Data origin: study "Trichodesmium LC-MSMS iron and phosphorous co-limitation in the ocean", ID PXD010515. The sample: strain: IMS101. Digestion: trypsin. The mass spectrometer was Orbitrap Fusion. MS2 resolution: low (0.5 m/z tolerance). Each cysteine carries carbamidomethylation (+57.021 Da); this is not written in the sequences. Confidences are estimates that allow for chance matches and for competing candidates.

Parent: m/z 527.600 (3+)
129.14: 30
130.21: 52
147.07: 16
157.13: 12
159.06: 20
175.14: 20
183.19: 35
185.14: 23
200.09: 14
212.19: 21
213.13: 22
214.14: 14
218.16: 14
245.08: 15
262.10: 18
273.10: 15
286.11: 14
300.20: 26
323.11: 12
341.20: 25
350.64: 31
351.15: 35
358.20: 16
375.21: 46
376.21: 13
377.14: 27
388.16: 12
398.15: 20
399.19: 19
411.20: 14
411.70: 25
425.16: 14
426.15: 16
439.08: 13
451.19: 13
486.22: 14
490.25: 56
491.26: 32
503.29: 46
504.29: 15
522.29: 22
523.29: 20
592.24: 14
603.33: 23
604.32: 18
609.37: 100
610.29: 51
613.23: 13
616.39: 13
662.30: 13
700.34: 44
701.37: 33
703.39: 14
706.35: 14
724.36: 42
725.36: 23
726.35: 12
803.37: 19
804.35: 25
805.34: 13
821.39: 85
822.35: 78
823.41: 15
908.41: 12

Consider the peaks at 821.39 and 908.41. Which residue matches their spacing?
The distance between the peaks is 87.02, which fits the residue mass of serine (S), 87.03.

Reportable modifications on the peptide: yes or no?
No reportable modification.

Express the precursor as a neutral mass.
Take the m/z, subtract 1.00728, multiply what remains by 3, and you get 1579.778 Da.

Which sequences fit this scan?
- FKPNWSPDSFLSR [99%]

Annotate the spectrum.
609.37 [y5] | 821.39 [y7] | 610.29 [y5 iso1] | 375.21 [y3] | 724.36 [y6] | 411.70 [y7^2] | 725.36 [y6 iso1] | 522.29 [y4] | 175.14 [y1] | 159.06 [imm W] | 262.10 [y2] | 358.20 [y3-17] | 245.08 [y2-17] | 376.21 [y3 iso1] | 908.41 [y8] | 157.13 [y1-18]